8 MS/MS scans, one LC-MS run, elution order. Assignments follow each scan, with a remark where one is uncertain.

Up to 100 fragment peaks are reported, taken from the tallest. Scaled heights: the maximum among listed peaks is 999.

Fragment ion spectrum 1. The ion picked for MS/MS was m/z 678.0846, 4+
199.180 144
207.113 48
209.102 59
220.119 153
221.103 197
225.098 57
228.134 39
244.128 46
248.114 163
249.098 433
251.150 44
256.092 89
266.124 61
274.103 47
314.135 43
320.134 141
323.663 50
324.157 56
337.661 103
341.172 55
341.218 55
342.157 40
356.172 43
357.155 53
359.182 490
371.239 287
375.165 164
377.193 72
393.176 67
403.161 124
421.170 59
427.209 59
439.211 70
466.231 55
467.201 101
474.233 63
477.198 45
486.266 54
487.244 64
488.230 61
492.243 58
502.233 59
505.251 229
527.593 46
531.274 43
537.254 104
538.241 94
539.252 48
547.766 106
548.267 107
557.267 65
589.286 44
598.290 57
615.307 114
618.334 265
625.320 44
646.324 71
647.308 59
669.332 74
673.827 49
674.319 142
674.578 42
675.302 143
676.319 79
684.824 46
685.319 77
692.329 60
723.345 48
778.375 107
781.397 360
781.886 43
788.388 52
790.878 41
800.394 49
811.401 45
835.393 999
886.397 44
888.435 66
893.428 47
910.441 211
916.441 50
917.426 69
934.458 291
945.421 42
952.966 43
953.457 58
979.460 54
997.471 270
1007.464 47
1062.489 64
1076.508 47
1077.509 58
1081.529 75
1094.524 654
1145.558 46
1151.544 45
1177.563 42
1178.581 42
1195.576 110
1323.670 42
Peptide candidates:
1) QHAFAHIESHLDKTPSEYIQW(ox)R	75%
Peak assignments:
* 209.10 = internal HA
* 225.10 = internal SH
* 244.13 = internal DK
* 248.11 = b2-H2O
* 249.10 = b2-NH3
* 251.15 = internal HI
* 266.12 = b2
* 314.14 = internal PSE
* 320.13 = b3-NH3
* 337.66 = b6-H2O^2
* 341.17 = b9^3
* 356.17 = internal HAF
* 359.18 = y2-H2O
* 377.19 = y2
* 427.21 = internal HAFA
* 467.20 = b4-NH3
* 477.20 = internal PSEY
* 487.24 = y3-H2O
* 488.23 = y3-NH3
* 502.23 = b9-H2O^2
* 505.25 = y3
* 537.25 = b5-H2O
* 538.24 = b5-NH3
* 539.25 = y8-NH3^2
* 547.77 = y8^2
* 548.27 = y8^2 iso1
* 589.29 = y9-H2O^2
* 598.29 = y9^2
* 618.33 = y4
* 673.83 = precursor-NH3^4
* 674.32 = b6-H2O
* 675.30 = b6-NH3
* 684.82 = b12-H2O^2
* 685.32 = b12-NH3^2
* 692.33 = b6
* 778.38 = b20^3
* 781.40 = y5
* 788.39 = b7-NH3
* 888.44 = y14^2
* 910.44 = y6
* 916.44 = b8-H2O
* 917.43 = b8-NH3
* 934.46 = b8
* 952.97 = y15^2
* 979.46 = y7-H2O
* 997.47 = y7
* 1076.51 = y8-H2O
* 1077.51 = y8-NH3
* 1094.52 = y8
* 1177.56 = y9-H2O
* 1178.58 = y19-NH3^2
* 1195.58 = y9
* 1323.67 = y10

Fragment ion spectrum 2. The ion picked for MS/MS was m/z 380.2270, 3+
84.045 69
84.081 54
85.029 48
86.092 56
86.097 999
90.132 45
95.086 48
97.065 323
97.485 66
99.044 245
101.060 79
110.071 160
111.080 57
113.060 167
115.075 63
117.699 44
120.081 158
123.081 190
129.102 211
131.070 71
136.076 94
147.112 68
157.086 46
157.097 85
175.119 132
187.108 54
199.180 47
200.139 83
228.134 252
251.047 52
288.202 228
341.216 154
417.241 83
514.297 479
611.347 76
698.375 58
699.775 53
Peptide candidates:
1) INLVSPPELR with an M+1 precursor	99%
Peak assignments:
* 84.05 = immonium E-H2O
* 86.10 = immonium L/I
* 175.12 = y1
* 187.11 = internal VS
* 200.14 = a2
* 228.13 = b2
* 288.20 = y2
* 341.22 = b3
* 417.24 = y3
* 514.30 = y4
* 611.35 = y5
* 698.38 = y6

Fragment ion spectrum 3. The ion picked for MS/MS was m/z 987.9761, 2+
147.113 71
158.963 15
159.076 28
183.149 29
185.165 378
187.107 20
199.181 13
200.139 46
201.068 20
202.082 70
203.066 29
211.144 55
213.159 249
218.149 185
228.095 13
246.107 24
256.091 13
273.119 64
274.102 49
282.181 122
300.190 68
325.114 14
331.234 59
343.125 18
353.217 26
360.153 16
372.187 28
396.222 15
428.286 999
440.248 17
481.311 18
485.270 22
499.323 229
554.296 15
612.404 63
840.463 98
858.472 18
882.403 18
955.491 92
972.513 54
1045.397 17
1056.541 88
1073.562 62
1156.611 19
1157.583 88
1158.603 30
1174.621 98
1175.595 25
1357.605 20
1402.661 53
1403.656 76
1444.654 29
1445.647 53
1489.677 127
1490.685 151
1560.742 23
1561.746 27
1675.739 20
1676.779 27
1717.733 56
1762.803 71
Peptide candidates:
1) QGSVISSSDSSTGFTERTK with an M+1 precursor	75%
Peak assignments:
* 147.11 = y1
* 256.09 = b3-NH3
* 273.12 = b3
* 372.19 = b4
* 485.27 = b5
* 554.30 = b6-H2O
* 1489.68 = y14
* 1490.69 = y14 iso1

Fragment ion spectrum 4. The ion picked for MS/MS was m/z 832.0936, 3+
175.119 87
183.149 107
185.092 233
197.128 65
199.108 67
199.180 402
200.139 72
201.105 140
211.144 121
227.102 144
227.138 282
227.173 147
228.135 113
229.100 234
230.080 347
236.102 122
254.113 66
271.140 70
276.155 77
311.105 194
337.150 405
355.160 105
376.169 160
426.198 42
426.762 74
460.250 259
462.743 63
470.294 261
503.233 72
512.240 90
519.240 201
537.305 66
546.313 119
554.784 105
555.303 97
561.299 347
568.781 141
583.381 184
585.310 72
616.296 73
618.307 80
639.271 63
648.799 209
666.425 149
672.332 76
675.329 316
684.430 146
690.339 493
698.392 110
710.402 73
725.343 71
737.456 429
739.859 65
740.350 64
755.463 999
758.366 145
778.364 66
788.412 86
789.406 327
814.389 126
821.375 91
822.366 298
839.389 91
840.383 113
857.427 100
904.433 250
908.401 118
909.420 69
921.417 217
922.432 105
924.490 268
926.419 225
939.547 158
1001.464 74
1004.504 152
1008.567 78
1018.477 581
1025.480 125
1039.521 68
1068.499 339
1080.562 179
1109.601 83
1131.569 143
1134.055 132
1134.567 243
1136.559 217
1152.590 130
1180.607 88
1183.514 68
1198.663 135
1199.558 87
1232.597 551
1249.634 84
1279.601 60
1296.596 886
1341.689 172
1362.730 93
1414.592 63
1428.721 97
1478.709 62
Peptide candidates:
1) ILPESSTHSLSPLINDVETPTSR with an M+1 precursor	90%
Peak assignments:
* 175.12 = y1
* 199.18 = a2
* 227.17 = b2
* 460.25 = y4
* 561.30 = y5
* 639.27 = internal PESSTH
* 672.33 = y6-H2O
* 690.34 = y6
* 789.41 = y7
* 904.43 = y8
* 1001.46 = y9-NH3
* 1018.48 = y9
* 1131.57 = y10
* 1134.06 = y21^2
* 1134.57 = b11-H2O
* 1152.59 = b11
* 1249.63 = b12
* 1341.69 = y12
* 1362.73 = b13
* 1428.72 = y13

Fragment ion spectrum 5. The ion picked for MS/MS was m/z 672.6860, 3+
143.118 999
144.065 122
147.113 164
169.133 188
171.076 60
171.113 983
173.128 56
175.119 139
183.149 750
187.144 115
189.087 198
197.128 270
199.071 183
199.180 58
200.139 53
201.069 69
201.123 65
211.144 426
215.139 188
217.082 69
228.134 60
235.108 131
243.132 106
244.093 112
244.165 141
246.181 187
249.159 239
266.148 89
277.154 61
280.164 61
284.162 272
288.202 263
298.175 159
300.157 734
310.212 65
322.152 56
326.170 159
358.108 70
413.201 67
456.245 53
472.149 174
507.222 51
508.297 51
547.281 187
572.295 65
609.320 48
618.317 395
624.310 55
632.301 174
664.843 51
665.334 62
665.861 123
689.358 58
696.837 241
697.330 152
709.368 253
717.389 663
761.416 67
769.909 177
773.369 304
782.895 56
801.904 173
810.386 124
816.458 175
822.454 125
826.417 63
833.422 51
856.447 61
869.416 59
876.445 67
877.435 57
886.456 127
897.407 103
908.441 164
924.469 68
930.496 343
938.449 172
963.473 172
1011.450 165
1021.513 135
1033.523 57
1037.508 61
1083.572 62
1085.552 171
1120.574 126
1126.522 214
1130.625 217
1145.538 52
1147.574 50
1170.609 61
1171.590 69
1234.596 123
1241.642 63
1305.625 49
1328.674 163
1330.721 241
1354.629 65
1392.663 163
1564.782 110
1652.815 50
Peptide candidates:
1) GLELPISASNFISNHIM(ox)R with an M+1 precursor	99%
Peak assignments:
* 143.12 = a2
* 171.11 = b2
* 175.12 = y1
* 280.16 = internal PIS-H2O
* 298.18 = internal PIS
* 300.16 = b3
* 322.15 = y2
* 456.25 = internal PISAS
* 508.30 = y4-CH4SO
* 572.30 = y4
* 696.84 = y12^2
* 709.37 = y6-CH4SO
* 769.91 = y14-CH4SO^2
* 773.37 = y6
* 801.90 = y14^2
* 822.45 = y7-CH4SO
* 886.46 = y7
* 1033.52 = y8
* 1083.57 = y9-CH4SO
* 1147.57 = y9
* 1234.60 = y10
* 1241.64 = y11-CH4SO
* 1305.63 = y11
* 1328.67 = y12-CH4SO
* 1392.66 = y12

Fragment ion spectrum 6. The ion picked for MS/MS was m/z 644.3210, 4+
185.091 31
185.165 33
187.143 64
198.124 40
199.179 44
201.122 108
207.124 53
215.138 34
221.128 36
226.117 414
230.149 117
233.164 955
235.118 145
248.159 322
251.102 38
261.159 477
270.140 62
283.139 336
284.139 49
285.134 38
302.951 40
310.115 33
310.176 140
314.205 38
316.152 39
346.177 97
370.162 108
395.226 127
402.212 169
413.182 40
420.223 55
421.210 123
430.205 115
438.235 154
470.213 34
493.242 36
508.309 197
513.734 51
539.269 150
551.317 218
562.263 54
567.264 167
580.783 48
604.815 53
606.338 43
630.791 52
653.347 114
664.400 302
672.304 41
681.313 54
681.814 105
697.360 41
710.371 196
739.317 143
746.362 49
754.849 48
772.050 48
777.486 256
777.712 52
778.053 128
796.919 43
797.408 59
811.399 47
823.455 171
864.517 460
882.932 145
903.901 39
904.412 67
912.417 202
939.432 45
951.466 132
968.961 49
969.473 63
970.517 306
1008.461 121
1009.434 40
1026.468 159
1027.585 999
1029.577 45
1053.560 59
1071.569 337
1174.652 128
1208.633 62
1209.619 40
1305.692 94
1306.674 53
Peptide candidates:
1) GSVPANFHGN(deam)SLSPHTFISDLFTK	80%
Peak assignments:
* 226.12 = b3-H2O
* 230.15 = y2-H2O
* 248.16 = y2
* 283.14 = internal PAN
* 310.12 = internal HGN(deam)
* 395.23 = y3
* 430.21 = internal PANF
* 470.21 = internal ANFH
* 508.31 = y4
* 567.26 = internal PANFH
* 604.82 = y10^2
* 653.35 = y11^2
* 710.37 = y6
* 777.71 = y21^3
* 778.05 = y21^3 iso1
* 796.92 = y14^2
* 823.46 = y7
* 882.93 = y16^2
* 951.47 = y17^2
* 970.52 = y8
* 1053.56 = y9-H2O
* 1071.57 = y9
* 1208.63 = y10
* 1305.69 = y11

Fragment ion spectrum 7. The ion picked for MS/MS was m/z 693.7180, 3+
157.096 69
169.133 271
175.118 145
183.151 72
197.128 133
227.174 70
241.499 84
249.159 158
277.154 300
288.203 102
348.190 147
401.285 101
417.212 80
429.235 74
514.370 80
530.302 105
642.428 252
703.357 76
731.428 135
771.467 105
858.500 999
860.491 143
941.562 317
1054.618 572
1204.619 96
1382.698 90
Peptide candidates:
1) YLALLTSLC(mmts)PVSEQILIR with an M+1 precursor	99%
Peak assignments:
* 169.13 = internal PV-CO
* 175.12 = y1
* 197.13 = internal PV
* 227.17 = internal LL
* 249.16 = a2
* 277.15 = b2
* 288.20 = y2
* 348.19 = b3
* 401.29 = y3
* 514.37 = y4
* 642.43 = y5
* 771.47 = y6
* 858.50 = y7
* 1054.62 = y9

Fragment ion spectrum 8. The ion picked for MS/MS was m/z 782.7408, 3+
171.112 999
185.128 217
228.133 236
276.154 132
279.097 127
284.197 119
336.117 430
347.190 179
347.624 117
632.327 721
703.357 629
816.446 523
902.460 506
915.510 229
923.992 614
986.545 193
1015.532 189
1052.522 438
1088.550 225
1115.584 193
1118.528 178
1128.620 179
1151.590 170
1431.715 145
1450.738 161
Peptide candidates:
1) VAVDDPSVLAEVEAVLAGIEAEK with a sodium ion in place of a proton (+21.982 Da); the site is not settled	40%
Peak assignments:
* 171.11 = b2
* 276.15 = y2
* 284.20 = internal VLA
* 347.19 = y3
* 923.99 = y18^2
* 1088.55 = y21^2
* 1151.59 = y11
* 1450.74 = y14

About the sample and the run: Species: Saccharomyces cerevisiae. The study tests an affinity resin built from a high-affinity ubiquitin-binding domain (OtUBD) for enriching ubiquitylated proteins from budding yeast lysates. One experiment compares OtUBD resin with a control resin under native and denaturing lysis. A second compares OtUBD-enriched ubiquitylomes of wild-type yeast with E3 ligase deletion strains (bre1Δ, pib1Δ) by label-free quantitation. Yeast grown in YPD to mid-log phase and lysed by cryogrinding with NEM. Lysate was native or urea-denatured, then pulled down with OtUBD or control resin and eluted with glycine pH 2.5. Proteins were MMTS-alkylated, trypsin-digested and analysed by LC-MS/MS on a Q Exactive. The sample: material: whole cell lysate, affinity pulldown eluate; medium: YPD; time: mid-exponential phase. The protease here was trypsin. Source instrument: Q Exactive.